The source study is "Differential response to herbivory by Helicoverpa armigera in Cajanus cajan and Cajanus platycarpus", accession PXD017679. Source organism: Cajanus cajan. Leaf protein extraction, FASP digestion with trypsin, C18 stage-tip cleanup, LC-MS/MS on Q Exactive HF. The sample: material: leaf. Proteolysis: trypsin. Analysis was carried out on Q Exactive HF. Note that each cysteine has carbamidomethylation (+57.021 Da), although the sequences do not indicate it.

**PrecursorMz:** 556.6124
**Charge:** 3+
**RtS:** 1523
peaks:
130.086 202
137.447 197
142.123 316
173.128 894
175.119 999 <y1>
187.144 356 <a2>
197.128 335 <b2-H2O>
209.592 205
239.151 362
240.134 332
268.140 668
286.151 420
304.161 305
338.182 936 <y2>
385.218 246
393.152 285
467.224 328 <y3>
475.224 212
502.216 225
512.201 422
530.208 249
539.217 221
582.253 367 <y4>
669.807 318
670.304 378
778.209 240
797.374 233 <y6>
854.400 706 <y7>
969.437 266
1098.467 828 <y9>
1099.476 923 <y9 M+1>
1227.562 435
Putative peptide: ITVQKEDGSKDEYR
Estimated confidence: 99%
Other contenders: none in contention
Modified residues: none
Explained intensity: 45%
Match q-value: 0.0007
Organism: Cajanus cajan
Stretches of unproven order: I1-K5, E6-D7, S9-K10